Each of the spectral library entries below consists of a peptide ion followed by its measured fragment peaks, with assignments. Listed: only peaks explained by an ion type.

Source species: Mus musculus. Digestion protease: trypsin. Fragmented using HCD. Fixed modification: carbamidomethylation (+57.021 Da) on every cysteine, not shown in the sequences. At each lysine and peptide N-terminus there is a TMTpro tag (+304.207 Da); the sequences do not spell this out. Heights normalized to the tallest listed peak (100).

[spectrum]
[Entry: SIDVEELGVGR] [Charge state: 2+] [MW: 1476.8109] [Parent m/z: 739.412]
#Ion m/z, norm. int., ion
158.0924, 10, y1-NH3
175.1189, 21, y1
215.1139, 8, y2-NH3
232.1406, 6, y2
259.0928, 3, EE internal
305.2142, 6, tag ion
314.1817, 3, y3-NH3
331.2091, 4, y3
371.2036, 6, y4-NH3
388.2304, 11, y4
392.2465, 16, b1
477.3357, 3, a2
501.3145, 37, y5
505.3303, 6, b2
612.3480, 3, y6-H2O
620.3574, 52, b3
630.3565, 27, y6
719.4254, 18, b4
730.4074, 23, precursor-H2O++
759.3996, 8, y7
848.4679, 27, b5
858.4678, 100, y8
949.5179, 4, a6
956.4682, 3, y9-NH3
959.5054, 3, b6-H2O
973.4948, 18, y9
977.5106, 40, b6
1086.5796, 17, y10
1090.5953, 12, b7
1147.6162, 18, b8
Confidence in the match: near certain

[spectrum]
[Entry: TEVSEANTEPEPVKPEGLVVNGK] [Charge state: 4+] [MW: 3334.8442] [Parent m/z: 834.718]
#Ion m/z, norm. int., ion
198.0873, 14, NT-H2O internal
199.0714, 9, SE-H2O internal
199.1076, 13, EP-CO internal
216.0978, 9, NT internal
217.0819, 9, SE internal
227.1026, 24, EP internal
284.1242, 7, PEG internal
305.2140, 11, tag ion
397.2083, 8, PEGL internal
406.2627, 6, b1
451.3203, 13, y1
496.2765, 6, PEGLV internal
508.3422, 32, y2
535.3052, 22, b2
622.3851, 52, y3
629.4310, 24, PVK internal
634.3738, 38, b3
691.0857, 10, y14+++
691.4202, 23, y14+++ iso1
703.3958, 14, b4-H2O
721.4045, 18, b4
721.4534, 36, y4
820.5219, 11, y5
825.0170, 10, y10++
825.5181, 15, y10++ iso1
832.4377, 8, b5-H2O
850.4479, 44, b5
855.5264, 37, PEPVK internal
921.4857, 41, b6
923.0770, 36, y12++
923.5773, 52, y12++ iso1
990.6273, 5, y7
1027.6121, 7, y14-NH3++
1035.5292, 18, b7
1036.1244, 53, y14++
1036.6245, 100, y14++ iso1
1060.5743, 6, b14++
1061.0742, 11, b14++ iso1
1136.5754, 8, b8
1199.6976, 6, y9-NH3
1216.7228, 31, y9
1247.6078, 8, b9-H2O
1248.6061, 10, b9-H2O iso1
1265.6200, 40, b9
Confidence in the match: near certain

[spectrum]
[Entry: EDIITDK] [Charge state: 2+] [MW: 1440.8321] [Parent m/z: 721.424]
#Ion m/z, norm. int., ion
305.2144, 16, tag ion
434.2578, 27, b1
451.3203, 100, y1
549.2842, 74, b2
566.3478, 25, y2
662.3681, 41, b3
667.3945, 46, y3
712.4205, 14, precursor-H2O++
775.4520, 50, b4
780.4781, 36, y4
876.5020, 9, b5
893.5613, 39, y5
991.5265, 64, b6
1008.5911, 23, y6
Confidence in the match: near certain

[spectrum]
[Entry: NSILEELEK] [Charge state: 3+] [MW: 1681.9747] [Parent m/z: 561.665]
#Ion m/z, norm. int., ion
305.2141, 45, tag ion
372.1766, 9, LEE internal
419.2584, 5, b1
451.3203, 100, y1
506.2899, 27, b2
580.3628, 81, y2
591.3795, 8, a3
601.3654, 6, b3-H2O
619.3733, 61, b3
675.4359, 40, y3-H2O
693.4463, 42, y3
732.4576, 35, b4
822.4908, 10, y4
861.4998, 22, b5
990.5426, 34, b6
Confidence in the match: near certain

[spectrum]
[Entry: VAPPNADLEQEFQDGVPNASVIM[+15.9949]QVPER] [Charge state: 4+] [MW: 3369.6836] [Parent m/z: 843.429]
#Ion m/z, norm. int., ion
120.0808, 18, immonium F
175.1190, 13, y1
212.1030, 26, PN internal
240.0982, 8, EQ-H2O internal
243.1336, 5, LE internal
244.0928, 5, QD internal
258.1084, 10, EQ internal
276.1340, 5, FQ internal
283.1401, 18, PNA internal
301.1145, 7, NAD internal
309.1562, 11, PPN internal
370.1718, 5, PNAS internal
376.2880, 7, a1
380.1927, 5, APPN internal
401.2143, 51, y3
404.2828, 35, b1
475.3203, 100, b2
495.2199, 29, PPNAD internal
500.2824, 11, y4
572.3721, 9, b3
628.3407, 10, y5
678.8505, 24, y12++
711.3785, 11, y6-CH4SO
775.3765, 16, y6
783.4691, 11, b5
824.4630, 18, y7-CH4SO
854.5070, 10, b6
888.4606, 25, y7
923.5298, 6, y8-CH4SO
969.5326, 41, b7
987.5294, 9, y8
1010.5618, 9, y9-CH4SO
1074.5619, 14, y9
1081.5999, 9, y10-CH4SO
1082.6145, 20, b8
1145.5957, 9, y10
1211.6593, 21, b9
1259.6448, 5, y11
1292.6967, 30, y12-CH4SO
1339.7079, 7, b10
1356.6957, 51, y12
1468.7651, 6, b11
Confidence in the match: near certain